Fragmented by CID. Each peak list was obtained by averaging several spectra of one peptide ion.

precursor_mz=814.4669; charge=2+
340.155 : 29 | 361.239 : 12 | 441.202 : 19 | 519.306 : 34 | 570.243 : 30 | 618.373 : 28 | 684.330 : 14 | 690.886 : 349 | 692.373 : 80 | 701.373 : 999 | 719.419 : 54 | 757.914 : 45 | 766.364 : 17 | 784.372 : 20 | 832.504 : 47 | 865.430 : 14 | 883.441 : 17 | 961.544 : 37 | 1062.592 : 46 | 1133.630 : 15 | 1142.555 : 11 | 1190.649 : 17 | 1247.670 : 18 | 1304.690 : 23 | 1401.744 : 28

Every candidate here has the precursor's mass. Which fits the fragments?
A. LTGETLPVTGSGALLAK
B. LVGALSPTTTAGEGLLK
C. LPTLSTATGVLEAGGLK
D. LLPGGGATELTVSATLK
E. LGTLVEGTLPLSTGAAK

D, that is, LLPGGGATELTVSATLK. Ion types: b and y; matched: 1 for A, 1 for B, 1 for C, 14 for D and 1 for E.

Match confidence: 99%
Matched peaks: PGGGA internal = 340.155 | y3 = 361.239 | PGGGAT internal = 441.202 | y5 = 519.306 | y6 = 618.373 | y15-H2O 2+ = 692.373 | y15 2+ = 701.373 | y7 = 719.419 | y16 2+ = 757.914 | y8 = 832.504 | y9 = 961.544 | y10 = 1062.592 | y11 = 1133.630 | y12 = 1190.649 | y13 = 1247.670 | y14 = 1304.690 | y15 = 1401.744